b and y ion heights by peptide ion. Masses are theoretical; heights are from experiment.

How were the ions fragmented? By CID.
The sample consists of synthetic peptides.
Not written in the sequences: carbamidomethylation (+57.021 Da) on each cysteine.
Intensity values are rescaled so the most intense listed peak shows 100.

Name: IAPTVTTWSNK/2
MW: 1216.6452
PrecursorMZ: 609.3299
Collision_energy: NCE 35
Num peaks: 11
348.188 1 y3
482.297 3 b5
517.269 100 y9²⁺
534.267 3 y4
552.788 2 y10²⁺
583.345 2 b6
635.315 2 y5
736.362 6 y6
835.431 1 y7
870.472 1 b8
1033.531 9 y9

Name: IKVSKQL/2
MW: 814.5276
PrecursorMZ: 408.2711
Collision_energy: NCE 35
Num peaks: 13
132.102 3 y1
242.186 31 b2
260.160 5 y2
341.255 9 b3
342.724 9 b6²⁺
351.729 39 y6²⁺
388.255 5 y3
428.287 2 b4
475.287 19 y4
556.382 13 b5
574.356 100 y5
684.440 3 b6
702.451 7 y6

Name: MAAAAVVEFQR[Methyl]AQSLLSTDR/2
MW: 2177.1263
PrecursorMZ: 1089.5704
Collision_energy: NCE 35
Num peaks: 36
345.159 4 b4
391.194 17 y3
416.196 7 b5
515.265 31 b6
591.310 13 y5
594.813 4 b11²⁺
614.333 2 b7
644.852 22 y11²⁺
694.361 21 b13²⁺
704.394 14 y6
718.386 55 y12²⁺
743.376 3 b8
791.426 33 y7
832.442 25 y14²⁺
850.961 3 b16²⁺
881.976 33 y15²⁺
890.444 18 b9
917.495 6 y16²⁺
919.484 48 y8
945.001 2 b18²⁺
953.013 15 y17²⁺
988.532 26 y18²⁺
990.521 100 y9
1018.503 14 b10
1024.050 11 y19²⁺
1160.638 5 y10
1188.619 37 b11
1259.656 21 b12
1387.715 82 b13
1474.747 21 b14
1564.808 8 y13
1587.831 25 b15
1663.876 7 y14
1700.915 17 b16
1787.947 9 b17
1888.995 14 b18

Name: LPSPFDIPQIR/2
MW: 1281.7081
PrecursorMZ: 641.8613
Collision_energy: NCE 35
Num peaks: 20
211.144 8 b2
288.203 3 y2
298.176 17 b3
416.262 2 y3
444.751 4 y7²⁺
493.277 59 y8²⁺
513.314 100 y4
536.793 47 y9²⁺
542.297 8 b5
585.319 99 y10²⁺
626.398 61 y5
657.324 28 b6
741.425 40 y6
770.408 17 b7
888.494 20 y7
985.547 91 y8
995.520 2 b9
1072.579 52 y9
1108.604 6 b10
1169.631 2 y10

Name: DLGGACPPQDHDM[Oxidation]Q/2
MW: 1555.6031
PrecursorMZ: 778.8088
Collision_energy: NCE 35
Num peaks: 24
286.140 2 b3
294.112 1 y2
343.161 3 b4
414.198 10 b5
492.198 4 y8²⁺
546.198 5 y4
572.213 8 y9²⁺
574.229 37 b6
607.732 2 y10²⁺
632.257 2 b12²⁺
636.243 10 y11²⁺
661.225 5 y5
664.753 37 y12²⁺
671.282 3 b7
705.774 16 b13²⁺
721.295 5 y13²⁺
886.336 4 y7
896.393 3 b9
983.389 100 y8
1143.419 18 y9
1148.479 2 b11
1214.457 1 y10
1271.478 2 y11
1410.541 3 b13

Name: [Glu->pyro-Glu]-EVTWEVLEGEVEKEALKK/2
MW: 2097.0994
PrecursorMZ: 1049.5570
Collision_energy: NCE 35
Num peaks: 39
312.155 2 b3
388.292 3 y3
459.329 10 y4
498.235 30 b4
565.824 3 y10²⁺
588.372 11 y5
627.277 52 b5
630.346 3 y11²⁺
686.888 6 y12²⁺
716.466 16 y6
726.346 53 b6
736.422 17 y13²⁺
755.875 9 b13²⁺
800.943 13 y14²⁺
820.396 4 b14²⁺
839.430 27 b7
845.509 18 y7
855.915 4 b15²⁺
893.983 11 y15²⁺
912.457 2 b16²⁺
944.578 41 y8
968.472 15 b8
976.504 4 b17²⁺
994.041 4 y17²⁺
1025.494 6 b9
1073.620 10 y9
1130.642 100 y10
1154.536 21 b10
1253.605 8 b11
1259.684 58 y11
1372.768 76 y12
1382.647 4 b12
1471.837 27 y13
1510.742 1 b13
1600.879 10 y14
1639.785 12 b14
1710.822 13 b15
1823.906 15 b16
1952.001 8 b17